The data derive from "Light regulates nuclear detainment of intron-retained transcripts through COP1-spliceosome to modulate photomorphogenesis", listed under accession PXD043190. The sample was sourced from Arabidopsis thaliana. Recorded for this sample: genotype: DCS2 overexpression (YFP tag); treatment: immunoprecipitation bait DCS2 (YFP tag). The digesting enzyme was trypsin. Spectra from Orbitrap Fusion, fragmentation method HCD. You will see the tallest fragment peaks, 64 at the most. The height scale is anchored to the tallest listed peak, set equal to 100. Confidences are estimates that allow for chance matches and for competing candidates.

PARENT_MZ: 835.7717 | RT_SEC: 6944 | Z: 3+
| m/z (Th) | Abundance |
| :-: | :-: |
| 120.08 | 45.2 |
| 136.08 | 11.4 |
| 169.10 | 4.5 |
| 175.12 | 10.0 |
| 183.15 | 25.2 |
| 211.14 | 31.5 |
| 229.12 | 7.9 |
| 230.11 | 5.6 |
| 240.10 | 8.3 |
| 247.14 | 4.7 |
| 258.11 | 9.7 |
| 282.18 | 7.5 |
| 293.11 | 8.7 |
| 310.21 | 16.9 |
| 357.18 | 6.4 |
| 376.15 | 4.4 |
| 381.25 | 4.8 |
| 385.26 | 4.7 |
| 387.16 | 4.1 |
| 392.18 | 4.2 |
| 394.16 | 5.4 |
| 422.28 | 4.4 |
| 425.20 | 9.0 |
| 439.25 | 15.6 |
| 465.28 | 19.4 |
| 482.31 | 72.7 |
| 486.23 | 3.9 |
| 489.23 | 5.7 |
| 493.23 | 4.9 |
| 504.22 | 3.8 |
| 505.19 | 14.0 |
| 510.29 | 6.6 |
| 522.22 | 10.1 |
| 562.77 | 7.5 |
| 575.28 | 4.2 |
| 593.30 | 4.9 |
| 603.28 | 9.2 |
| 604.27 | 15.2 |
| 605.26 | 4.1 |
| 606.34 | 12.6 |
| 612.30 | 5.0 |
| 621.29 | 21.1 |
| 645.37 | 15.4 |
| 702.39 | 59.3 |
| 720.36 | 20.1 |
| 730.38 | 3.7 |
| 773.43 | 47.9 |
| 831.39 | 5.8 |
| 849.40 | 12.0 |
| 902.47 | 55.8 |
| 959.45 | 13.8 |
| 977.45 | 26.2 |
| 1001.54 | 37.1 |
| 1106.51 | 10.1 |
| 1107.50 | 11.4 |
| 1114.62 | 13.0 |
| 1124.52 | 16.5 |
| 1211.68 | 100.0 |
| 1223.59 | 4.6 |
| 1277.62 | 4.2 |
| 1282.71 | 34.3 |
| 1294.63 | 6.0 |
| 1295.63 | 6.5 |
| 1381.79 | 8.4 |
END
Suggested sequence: QTYEVVEQFVAPLVEAGYPPLR - firm, 99%
Formula: C117H177N27O34 | Monoisotopic mass: 2504.2951 Da | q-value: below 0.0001 | Protein match: DEAD-box ATP-dependent RNA helicase 35 (RH35, Q9LU46) | Species: Arabidopsis thaliana
Fragment annotation:
m/z 120.08: imm. F
m/z 136.08: imm. Y
m/z 169.10: int(AP)
m/z 175.12: y1
m/z 183.15: int(PL-CO)
m/z 211.14: int(PL)
m/z 229.12: int(EV)
m/z 230.11: b2
m/z 240.10: int(EQ-H2O)
m/z 247.14: int(FV)
m/z 258.11: int(EQ)
m/z 282.18: int(APL)
m/z 293.11: int(YE)
m/z 310.21: int(PLV)
m/z 357.18: int(VEQ)
m/z 376.15: b3-NH3
m/z 381.25: int(VAPL)
m/z 385.26: y3
m/z 392.18: int(YEV)
m/z 394.16: int(TYE)
m/z 439.25: int(PLVE)
m/z 465.28: y4-NH3
m/z 482.31: y4
m/z 493.23: int(TYEV)
m/z 505.19: b4-NH3
m/z 510.29: int(PLVEA)
m/z 522.22: b4
m/z 593.30: a5
m/z 604.27: b5-NH3
m/z 606.34: y11++
m/z 621.29: b5
m/z 645.37: y5
m/z 702.39: y6
m/z 720.36: b6
m/z 773.43: y7
m/z 831.39: b7-H2O
m/z 849.40: b7
m/z 902.47: y8
m/z 959.45: b8-H2O
m/z 977.45: b8
m/z 1001.54: y9
m/z 1106.51: b9-H2O
m/z 1107.50: b9-NH3
m/z 1114.62: y10
m/z 1124.52: b9
m/z 1211.68: y11
m/z 1223.59: b10
m/z 1282.71: y12
m/z 1294.63: b11
m/z 1295.63: b11 isotope
m/z 1381.79: y13